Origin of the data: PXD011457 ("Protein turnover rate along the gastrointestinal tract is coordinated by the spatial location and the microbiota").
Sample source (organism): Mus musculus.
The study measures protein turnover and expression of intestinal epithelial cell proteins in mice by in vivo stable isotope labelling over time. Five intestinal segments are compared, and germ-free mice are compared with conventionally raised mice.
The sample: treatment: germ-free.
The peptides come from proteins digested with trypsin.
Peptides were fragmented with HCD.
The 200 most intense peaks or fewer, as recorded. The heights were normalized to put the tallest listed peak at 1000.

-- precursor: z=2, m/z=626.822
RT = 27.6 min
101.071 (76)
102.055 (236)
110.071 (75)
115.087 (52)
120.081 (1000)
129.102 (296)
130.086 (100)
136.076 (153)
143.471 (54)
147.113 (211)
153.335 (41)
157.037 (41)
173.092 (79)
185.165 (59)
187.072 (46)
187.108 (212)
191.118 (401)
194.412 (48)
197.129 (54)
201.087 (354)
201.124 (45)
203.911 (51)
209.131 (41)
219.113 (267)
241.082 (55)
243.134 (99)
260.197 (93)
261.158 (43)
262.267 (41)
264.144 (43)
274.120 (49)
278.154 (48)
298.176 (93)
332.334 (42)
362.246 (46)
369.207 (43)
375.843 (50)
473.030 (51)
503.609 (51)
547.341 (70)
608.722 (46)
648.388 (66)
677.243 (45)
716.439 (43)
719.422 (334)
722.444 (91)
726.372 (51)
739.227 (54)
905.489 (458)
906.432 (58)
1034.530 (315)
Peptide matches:
1) FAEGEATLRMK	0.99
Modified residues: none
Formula: C54H89N15O17S
Calculated mass: 1251.6282 Da
Bonds covered: 7 of 10
Precursor neutral mass: 1251.629 Da
Order not shown by the fragments: F1-A2, G4-E5, L8-R9
Fragment annotation:
147.11 y1
278.15 y2
547.34 y4
648.39 y5
719.42 y6
905.49 y8
1034.53 y9
219.11 b2
129.10 y1-H2O
130.09 y1-NH3
191.12 a2
173.09 int. AT
187.07 int. EG
201.09 int. AE
102.06 imm(E)
120.08 imm(F)